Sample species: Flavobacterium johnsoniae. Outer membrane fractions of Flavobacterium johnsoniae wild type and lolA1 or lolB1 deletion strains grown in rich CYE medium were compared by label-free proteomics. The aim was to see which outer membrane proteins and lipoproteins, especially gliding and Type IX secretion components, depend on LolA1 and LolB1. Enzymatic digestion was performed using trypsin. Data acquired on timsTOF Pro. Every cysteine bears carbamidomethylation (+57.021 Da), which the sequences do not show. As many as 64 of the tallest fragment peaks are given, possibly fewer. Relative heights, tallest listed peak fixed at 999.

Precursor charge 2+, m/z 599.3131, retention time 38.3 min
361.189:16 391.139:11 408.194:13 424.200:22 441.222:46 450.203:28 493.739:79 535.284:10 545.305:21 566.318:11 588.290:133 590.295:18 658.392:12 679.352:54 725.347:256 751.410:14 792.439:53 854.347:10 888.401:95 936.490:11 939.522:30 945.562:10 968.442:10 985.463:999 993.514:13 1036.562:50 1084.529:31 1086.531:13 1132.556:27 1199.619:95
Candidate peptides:
1. LVPYHFHER - 99%
Precursor error: +2.1 ppm
Termini: one end was not made by the enzyme
Order taken from the database: H7-R9
Matched peaks: 441.222 (y3); 588.290 (y4); 725.347 (y5); 888.401 (y6); 985.463 (y7); 1084.529 (y8); 424.200 (y3-17); 968.442 (y7-17)